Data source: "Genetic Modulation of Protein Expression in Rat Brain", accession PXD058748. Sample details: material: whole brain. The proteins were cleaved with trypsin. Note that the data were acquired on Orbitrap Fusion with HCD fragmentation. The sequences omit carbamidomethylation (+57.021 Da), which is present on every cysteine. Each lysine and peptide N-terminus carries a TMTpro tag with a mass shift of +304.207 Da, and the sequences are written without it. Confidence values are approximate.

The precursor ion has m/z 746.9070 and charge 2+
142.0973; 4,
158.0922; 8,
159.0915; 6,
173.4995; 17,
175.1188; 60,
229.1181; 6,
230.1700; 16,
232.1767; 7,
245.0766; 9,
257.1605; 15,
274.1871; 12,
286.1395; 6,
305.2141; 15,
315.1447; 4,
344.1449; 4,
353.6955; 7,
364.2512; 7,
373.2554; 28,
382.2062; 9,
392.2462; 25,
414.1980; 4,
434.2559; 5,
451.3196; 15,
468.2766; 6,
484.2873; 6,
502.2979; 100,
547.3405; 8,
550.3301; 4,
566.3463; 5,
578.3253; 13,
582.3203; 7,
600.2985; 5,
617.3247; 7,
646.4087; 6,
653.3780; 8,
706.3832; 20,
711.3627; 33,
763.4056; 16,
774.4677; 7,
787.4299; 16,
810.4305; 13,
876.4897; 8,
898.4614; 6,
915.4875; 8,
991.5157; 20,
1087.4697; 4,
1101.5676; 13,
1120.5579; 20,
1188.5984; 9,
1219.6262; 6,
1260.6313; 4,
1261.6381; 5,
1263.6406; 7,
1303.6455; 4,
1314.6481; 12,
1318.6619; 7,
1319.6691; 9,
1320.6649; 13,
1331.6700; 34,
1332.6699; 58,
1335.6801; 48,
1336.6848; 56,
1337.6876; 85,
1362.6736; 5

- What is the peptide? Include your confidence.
  #1 SWQGLDEVVR - 0.99

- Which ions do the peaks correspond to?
  y1-NH3: 158.0922
Imm-W: 159.0915
y1: 175.1188
internal-LD: 229.1181
internal-DE: 245.0766
y2-NH3: 257.1605
y2: 274.1871
internal-GLD: 286.1395
whole tag: 305.2141
internal-WQ: 315.1447
internal-DEV: 344.1449
a1: 364.2512
y3: 373.2554
b1: 392.2462
internal-QGLD: 414.1980
y4-H2O: 484.2873
y4: 502.2979
a2: 550.3301
b2: 578.3253
y5-NH3: 600.2985
y5: 617.3247
b3: 706.3832
b4: 763.4056
y7: 787.4299
b5: 876.4897
y8-NH3: 898.4614
y8: 915.4875
b6: 991.5157
y9: 1101.5676
b7: 1120.5579
b8: 1219.6262